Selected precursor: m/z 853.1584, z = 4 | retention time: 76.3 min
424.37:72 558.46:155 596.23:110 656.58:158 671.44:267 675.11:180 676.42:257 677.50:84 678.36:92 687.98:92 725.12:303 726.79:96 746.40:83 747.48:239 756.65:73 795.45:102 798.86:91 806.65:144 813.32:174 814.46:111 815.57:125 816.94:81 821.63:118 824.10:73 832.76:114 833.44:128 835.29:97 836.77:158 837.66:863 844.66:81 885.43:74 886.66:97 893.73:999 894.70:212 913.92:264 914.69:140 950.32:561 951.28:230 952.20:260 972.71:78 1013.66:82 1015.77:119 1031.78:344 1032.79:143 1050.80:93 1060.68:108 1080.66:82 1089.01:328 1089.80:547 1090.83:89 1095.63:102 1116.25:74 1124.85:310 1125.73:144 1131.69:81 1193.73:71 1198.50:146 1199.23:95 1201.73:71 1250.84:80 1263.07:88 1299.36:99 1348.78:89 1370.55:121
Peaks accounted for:
y7	676.42
y13(2+)	656.58
y14(2+) +H	725.12
y15(2+) +Y	806.65
y17(2+) +SS	893.73
y17(3+)	596.23
y18(2+) +L	950.32
y19(2+) +Y	1031.78
y20(2+) +D	1089.01
y21(2+) +A	1124.85
y22(2+) +M(+15.99)	1198.50
y26(2+)	1370.55
y26(3+)	913.92
b6	558.46
b7 +I	671.44
b9 +GS	815.57
b10 +A	886.66
b11 +E	1015.77
b14 +M(+15.99)AD	1348.78
b14(2+)	675.11
b15(2+) +Y	756.65
b25(2+)	1299.36
b19-18(2+)	972.71
y8-18 or b23(3+)	795.45
y8 or b16(2+)	813.32
y7 iso1	677.50
Best candidate: KTGATVIGSAEM(+15.99)ADYLSSYHGVENVHGMNIGGK
Confidence: 99%
Formula: C145H229N41O50S2; Calculated monoisotopic mass: 3408.6078 Da; Error: -1.0 ppm; Bond coverage: 15 of 32; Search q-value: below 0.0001; Neutral mass: 3408.604 Da; Residues whose order the peaks leave open: K1-V6, G8-S9, G21-V25, G27-K33

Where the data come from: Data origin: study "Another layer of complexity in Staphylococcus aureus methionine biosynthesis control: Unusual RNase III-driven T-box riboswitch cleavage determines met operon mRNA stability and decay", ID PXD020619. The sample was prepared from Staphylococcus aureus subsp. aureus str. Newman. Experimental condition: strain: Newman; material: cells; medium: chemically defined medium without methionine; treatment: methionine addition after methionine deprivation; dose: 10 mM methionine; time: 60 min after methionine addition; method: Orbitrap Elite, label-free. Digestion of the proteins employed trypsin. Fragmentation | CID. Fragment masses are of low resolution, good to about 0.5 m/z.